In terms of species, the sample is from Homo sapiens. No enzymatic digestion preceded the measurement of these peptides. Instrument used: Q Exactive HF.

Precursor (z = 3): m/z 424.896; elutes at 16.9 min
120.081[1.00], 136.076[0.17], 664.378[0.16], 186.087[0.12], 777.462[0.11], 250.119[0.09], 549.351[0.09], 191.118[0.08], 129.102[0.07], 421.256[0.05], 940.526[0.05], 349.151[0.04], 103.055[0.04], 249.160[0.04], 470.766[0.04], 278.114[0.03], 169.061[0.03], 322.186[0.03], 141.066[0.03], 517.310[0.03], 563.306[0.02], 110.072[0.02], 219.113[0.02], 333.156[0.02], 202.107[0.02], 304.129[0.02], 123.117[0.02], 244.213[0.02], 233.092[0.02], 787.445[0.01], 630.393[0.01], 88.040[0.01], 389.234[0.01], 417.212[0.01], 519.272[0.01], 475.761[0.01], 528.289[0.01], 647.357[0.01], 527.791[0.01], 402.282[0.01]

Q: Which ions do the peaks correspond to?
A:
- immonium D, 88.04
- immonium F, 120.08
- immonium Y, 136.08
- int AN, 186.09
- a2+, 191.12
- b2+, 219.11
- int NY-CO, 250.12
- int NY, 278.11
- y2+, 322.19
- b3+, 333.16
- int ANY, 349.15
- y6++, 389.23
- y3+, 421.26
- y7++, 470.77
- y8-NH3++, 519.27
- y8++, 527.79
- y8++ iso1, 528.29
- y4+, 549.35
- y9++, 563.31
- y5-NH3+, 647.36
- y5+, 664.38
- y6+, 777.46
- y7+, 940.53

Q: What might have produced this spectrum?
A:
1) FANYIDKVRF	99%

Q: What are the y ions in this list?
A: y2, y3, y4, y5, y6, y7, y8 and y9.